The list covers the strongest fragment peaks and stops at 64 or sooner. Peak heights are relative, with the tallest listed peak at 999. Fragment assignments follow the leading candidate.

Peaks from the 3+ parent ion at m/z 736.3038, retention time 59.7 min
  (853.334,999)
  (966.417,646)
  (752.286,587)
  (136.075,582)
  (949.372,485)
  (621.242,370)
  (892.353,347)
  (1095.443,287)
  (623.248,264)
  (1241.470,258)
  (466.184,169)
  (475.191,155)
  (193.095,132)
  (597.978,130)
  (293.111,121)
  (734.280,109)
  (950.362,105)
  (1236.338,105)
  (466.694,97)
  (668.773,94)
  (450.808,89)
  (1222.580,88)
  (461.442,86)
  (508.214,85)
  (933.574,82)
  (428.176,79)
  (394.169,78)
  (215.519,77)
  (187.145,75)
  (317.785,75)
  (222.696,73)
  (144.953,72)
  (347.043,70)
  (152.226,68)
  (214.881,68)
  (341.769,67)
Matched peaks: 394.17 [y3 +SC(cam)K] | 508.21 [y4 +N] | 623.25 [y5 +D] | 752.29 [y6 +E] | 853.33 [y7 +T] | 966.42 [y8 +L] | 1095.44 [y9 +E] | 734.28 [b6] | 892.35 [b8 +GT] | 949.37 [b9 +G] | 475.19 [b9^2+] | 1241.47 [b11 +YE] | 621.24 [b11^2+] | 466.18 [b9-H2O^2+] | 668.77 [b12-H2O^2+] | 293.11 [internal YE] | 136.08 [imm Y]
Putative peptide: QRDSSC(cam)GTGYELTEDNSC(cam)K (prob. 0.99)
Formula: C85H135N27O38S2
Theoretical neutral mass: 2205.8903 Da
Error: -0.3 ppm
Intensity explained: 77%
Bonds covered: 10 of 18
Organism: Homo sapiens
Measured neutral mass: 2205.890 Da
Order not fixed by the main ion series: Q1-C6, G7-T8, S17-K19

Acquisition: Organism of origin: Homo sapiens. The sample: material: colorectal tissue, microdissected cells (FFPE); clinical group: normal mucosa. Ion dissociation was performed by HCD.